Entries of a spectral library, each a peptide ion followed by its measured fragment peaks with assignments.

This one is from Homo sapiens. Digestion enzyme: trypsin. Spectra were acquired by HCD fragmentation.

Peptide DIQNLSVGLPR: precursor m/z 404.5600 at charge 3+
mass=134.994, height=31
mass=135.003, height=2
mass=143.118, height=2
mass=149.024, height=5
mass=159.113, height=3
mass=173.129, height=20
mass=175.119, height=8 y1
mass=183.114, height=2
mass=185.081, height=2
mass=201.124, height=44 a2
mass=201.142, height=2
mass=212.139, height=2
mass=225.098, height=3
mass=229.120, height=9 b2
mass=243.108, height=11 int. QN
mass=255.145, height=15 y2-NH3
mass=271.176, height=2 y5(2+)
mass=272.172, height=20 y2
mass=339.167, height=3 b3-H2O
mass=356.193, height=3 int. IQN
mass=357.178, height=7 b3
mass=385.256, height=6 y3
mass=408.190, height=6
mass=425.213, height=2
mass=426.200, height=7
mass=442.278, height=100 y4
mass=443.227, height=3 a4
mass=444.278, height=4
mass=454.199, height=2 b4-NH3
mass=471.222, height=16 b4
mass=483.282, height=8 y9-H2O(2+)
mass=541.347, height=41 y5
mass=584.306, height=13 b5
mass=605.288, height=5
mass=606.294, height=16
mass=607.287, height=10
mass=608.305, height=2
mass=628.378, height=20 y6
mass=653.328, height=2 b6-H2O
mass=654.319, height=6
ID confidence: 90%